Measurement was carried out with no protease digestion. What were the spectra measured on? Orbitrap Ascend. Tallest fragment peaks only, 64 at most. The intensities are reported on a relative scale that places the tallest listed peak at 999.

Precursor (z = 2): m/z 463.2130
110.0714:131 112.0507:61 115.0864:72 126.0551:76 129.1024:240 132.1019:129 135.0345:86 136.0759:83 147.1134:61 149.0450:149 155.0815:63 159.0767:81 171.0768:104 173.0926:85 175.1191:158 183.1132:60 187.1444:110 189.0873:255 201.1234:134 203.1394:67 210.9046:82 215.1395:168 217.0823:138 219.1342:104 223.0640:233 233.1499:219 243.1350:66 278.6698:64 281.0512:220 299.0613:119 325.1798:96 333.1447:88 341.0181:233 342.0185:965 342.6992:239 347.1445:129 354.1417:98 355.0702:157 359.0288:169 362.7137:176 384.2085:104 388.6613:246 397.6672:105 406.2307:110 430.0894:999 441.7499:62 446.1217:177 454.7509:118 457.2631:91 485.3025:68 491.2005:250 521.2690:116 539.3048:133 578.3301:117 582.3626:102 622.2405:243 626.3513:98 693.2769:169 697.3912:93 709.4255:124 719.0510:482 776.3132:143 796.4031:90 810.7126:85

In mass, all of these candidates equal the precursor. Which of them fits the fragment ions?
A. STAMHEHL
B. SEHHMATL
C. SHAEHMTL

Pick B, SEHHMATL. Matching b and y ions: 3 for A, 9 for B and 5 for C.

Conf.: 99%
Interpreted peaks: Imm-H (110.07), y1 (132.10), a2 (189.09), y2-H2O (215.14), b2 (217.08), y2 (233.15), b6++ (347.14), b3 (354.14), b7-H2O++ (388.66), b7++ (397.67), b4 (491.20), b5 (622.24), b6 (693.28), b7-H2O (776.31)